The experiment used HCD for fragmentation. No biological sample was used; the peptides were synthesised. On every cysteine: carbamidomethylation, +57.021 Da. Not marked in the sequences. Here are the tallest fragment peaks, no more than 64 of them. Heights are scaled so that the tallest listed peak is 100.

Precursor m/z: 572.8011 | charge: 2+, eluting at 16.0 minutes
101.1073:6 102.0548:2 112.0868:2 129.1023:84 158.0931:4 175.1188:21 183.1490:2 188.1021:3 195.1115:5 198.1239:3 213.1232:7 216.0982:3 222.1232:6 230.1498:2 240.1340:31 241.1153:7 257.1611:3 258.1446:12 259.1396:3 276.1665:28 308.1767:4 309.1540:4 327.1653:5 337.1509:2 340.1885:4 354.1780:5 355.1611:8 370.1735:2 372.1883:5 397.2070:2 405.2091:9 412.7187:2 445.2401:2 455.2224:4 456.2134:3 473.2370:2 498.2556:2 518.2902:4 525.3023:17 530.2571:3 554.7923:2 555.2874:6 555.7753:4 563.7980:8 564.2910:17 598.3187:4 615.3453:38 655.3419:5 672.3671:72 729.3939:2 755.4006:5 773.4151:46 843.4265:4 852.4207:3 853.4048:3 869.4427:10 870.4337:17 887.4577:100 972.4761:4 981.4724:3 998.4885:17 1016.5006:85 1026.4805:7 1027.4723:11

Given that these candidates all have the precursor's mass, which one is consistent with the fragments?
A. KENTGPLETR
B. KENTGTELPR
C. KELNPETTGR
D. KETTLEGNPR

The peptide is KENTGPLETR (A). Matched b and y ions by option: 15 for A, 11 for B, 4 for C and 4 for D.

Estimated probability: 0.99
Peaks accounted for:
101.11	a(1)
102.05	imm E
112.09	imm R-NH3
158.09	y(1)-NH3
175.12	y(1)
188.10	int. NT-CO
216.10	int. NT
230.15	a(2)
240.13	b(2)-H2O
241.12	b(2)-NH3
258.14	b(2)
259.14	y(2)-NH3
276.17	y(2)
308.18	y(5)²⁺
340.19	int. PLE
354.18	b(3)-H2O
355.16	b(3)-NH3
370.17	int. NTGP
372.19	b(3)
397.21	int. GPLE
405.21	y(3)
445.24	a(4)
455.22	b(4)-H2O
456.21	b(4)-NH3
473.24	b(4)
518.29	y(4)
530.26	b(5)
563.80	p-H2O²⁺
564.29	p-NH3²⁺
598.32	y(5)-NH3
615.35	y(5)
655.34	y(6)-NH3
672.37	y(6)
755.40	y(7)-H2O
773.42	y(7)
869.44	b(8)
870.43	y(8)-NH3
887.46	y(8)
998.49	y(9)-H2O
1016.50	y(9)